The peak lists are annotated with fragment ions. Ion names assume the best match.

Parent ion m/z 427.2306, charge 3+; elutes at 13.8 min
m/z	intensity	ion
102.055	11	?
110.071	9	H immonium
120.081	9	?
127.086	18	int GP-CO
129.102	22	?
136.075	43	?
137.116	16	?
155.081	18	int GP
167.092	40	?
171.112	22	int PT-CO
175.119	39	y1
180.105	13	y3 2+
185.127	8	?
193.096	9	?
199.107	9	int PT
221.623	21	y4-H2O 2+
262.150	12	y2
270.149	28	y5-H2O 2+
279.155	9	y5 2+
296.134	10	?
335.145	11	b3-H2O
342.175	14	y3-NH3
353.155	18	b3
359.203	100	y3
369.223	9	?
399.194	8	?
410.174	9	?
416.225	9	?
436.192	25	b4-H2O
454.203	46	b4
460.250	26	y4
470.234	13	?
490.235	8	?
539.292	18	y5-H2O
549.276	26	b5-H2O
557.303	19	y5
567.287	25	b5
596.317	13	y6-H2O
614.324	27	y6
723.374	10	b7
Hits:
1. [+57.0215]-SAHTLVGPTPSR: likely
2. SAH[+57.0215]TLVGPTPSR: long shot

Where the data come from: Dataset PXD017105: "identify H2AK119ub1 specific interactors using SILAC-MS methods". Sample organism: Homo sapiens. Sample conditions: strain: HEK293T; material: nuclear extract pull-down; extract: mononucleosome pull-down, in-gel digest; bait: H2AK119ub1 mononucleosome and unmodified H2A mononucleosome mixed. Protein cleavage by trypsin. The mass spectrometer used was Q Exactive, with HCD as the fragmentation method.